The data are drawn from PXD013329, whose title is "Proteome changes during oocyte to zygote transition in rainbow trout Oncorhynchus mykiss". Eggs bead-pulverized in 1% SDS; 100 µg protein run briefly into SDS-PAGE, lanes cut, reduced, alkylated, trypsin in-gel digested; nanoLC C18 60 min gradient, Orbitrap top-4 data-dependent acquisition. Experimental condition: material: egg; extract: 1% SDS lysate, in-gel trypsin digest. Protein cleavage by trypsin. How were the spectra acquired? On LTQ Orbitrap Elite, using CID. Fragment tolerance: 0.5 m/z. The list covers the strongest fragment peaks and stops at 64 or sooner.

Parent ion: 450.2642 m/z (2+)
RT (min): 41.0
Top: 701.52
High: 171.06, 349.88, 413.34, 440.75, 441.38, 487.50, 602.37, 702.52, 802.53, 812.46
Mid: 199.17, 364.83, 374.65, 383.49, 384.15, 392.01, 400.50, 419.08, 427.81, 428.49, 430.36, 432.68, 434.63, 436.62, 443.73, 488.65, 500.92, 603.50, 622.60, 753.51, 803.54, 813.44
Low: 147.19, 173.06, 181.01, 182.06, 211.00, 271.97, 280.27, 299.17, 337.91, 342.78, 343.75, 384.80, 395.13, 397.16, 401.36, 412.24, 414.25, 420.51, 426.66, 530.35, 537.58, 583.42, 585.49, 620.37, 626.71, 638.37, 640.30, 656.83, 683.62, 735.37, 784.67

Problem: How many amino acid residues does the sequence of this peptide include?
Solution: 9 residues in total.

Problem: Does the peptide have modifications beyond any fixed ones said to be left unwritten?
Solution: None.

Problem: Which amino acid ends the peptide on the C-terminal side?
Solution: Lysine, i.e. K.

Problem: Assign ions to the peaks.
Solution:
mz,ion
147.19,y1 +K
430.36,y4 +GLI
487.50,y5 +G
602.37,y6 +D
701.52,y7 +V
802.53,y8 +T
199.17,b2 +PT
413.34,b4 +VD
640.30,b7 +GGL
753.51,b8 +I
280.27,b3-18
171.06,a2
441.38,p-18^2
414.25,b4 iso1
488.65,y5 iso1
603.50,y6 iso1
702.52,y7 iso1
803.54,y8 iso1

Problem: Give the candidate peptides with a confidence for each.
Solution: PTVDGGLIK, probability 99%